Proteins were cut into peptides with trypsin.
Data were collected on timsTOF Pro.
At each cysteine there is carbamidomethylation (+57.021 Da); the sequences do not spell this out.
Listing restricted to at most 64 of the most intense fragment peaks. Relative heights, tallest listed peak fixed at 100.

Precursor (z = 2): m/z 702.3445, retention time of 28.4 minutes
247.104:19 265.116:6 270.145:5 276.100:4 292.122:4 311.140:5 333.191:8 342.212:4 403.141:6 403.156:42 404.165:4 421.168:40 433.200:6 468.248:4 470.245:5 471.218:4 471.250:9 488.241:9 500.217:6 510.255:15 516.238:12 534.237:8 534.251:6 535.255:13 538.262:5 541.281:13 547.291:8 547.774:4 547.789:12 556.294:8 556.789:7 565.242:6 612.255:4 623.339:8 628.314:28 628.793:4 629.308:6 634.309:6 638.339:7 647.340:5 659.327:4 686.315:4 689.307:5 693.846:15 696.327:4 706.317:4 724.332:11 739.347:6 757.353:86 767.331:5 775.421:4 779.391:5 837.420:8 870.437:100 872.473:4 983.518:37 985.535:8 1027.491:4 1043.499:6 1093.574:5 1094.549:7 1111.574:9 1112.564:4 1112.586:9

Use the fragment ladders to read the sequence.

Charge 2+ and m/z 702.3445 put the neutral mass of the precursor at 1402.674 Da.

The y ions, taken from the C-terminus, build up from water plus a proton (19.018):
y2 333.191: +314.173 = a gap consistent with K + W
y3 470.245: +137.054 = H
y4 541.281: +71.036 = A
y5 628.314: +87.033 = S
y6 757.353: +129.039 = E
y7 870.437: +113.084 = L/I
y8 983.518: +113.081 = L/I
y9 1111.574: +128.056 = Q
End of the y ladder to MH+: 292.11 = a gap consistent with E + Y

From a start of one proton (1.007), the b ions read from the N-terminal end:
b(n) 421.168: +420.161 = a gap that this step does not resolve
b(n) 534.251: +113.083 = L/I
b(n) 647.340: +113.089 = L/I

These steps get as far as [292.11]QLLESAH[314.173], leaving the gaps open. L stands for leucine or isoleucine, which have the same mass.

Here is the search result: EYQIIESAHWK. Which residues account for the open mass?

EY accounts for the 292.11 gap (calc. 292.106).
WK accounts for the 314.173 gap (calc. 314.174).
The peptide's calculated mass is 1402.688 Da.

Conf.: confident
Peak assignments:
a2	265.116
y2	333.191
b3-H2O	403.156
b3	421.168
y3	470.245
b4-H2O	516.238
b4	534.251
y4	541.281
y9-H2O^2+	547.291
y9-NH3^2+	547.789
y9^2+	556.294
y5	628.314
y10-NH3^2+	629.308
b5	647.340
y6-H2O	739.347
y6	757.353
y7	870.437
y8	983.518
y9-H2O	1093.574
y9-NH3	1094.549
y9	1111.574
y9 iso1	1112.586